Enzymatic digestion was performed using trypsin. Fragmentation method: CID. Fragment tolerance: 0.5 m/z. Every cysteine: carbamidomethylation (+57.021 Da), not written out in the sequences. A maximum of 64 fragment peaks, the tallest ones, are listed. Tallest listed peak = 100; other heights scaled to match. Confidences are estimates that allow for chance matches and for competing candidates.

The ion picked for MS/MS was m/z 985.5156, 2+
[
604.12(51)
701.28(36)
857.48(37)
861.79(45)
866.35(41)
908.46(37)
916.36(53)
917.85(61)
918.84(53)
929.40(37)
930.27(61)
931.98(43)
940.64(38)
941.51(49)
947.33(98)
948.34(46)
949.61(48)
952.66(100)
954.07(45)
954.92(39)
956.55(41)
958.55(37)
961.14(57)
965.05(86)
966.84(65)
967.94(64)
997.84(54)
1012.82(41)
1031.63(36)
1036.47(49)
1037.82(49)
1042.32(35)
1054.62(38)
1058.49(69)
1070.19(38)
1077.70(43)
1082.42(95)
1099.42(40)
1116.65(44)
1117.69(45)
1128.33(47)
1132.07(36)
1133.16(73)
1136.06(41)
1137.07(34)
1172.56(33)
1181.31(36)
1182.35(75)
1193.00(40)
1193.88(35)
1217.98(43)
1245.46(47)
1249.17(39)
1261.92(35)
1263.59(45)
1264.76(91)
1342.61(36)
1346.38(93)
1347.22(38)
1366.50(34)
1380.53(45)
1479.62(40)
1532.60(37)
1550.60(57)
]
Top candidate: FTFELSESLQAILASSAR - almost certain
Monoisotopic mass: 1969.0157 Da
Precursor mass error: +0.5 ppm
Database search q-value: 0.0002
Identified fragments: 1182.35: b10, 1550.60: b14, 916.36: y9, 604.12: y6, 1245.46: y12, 1479.62: b13, 1366.50: b12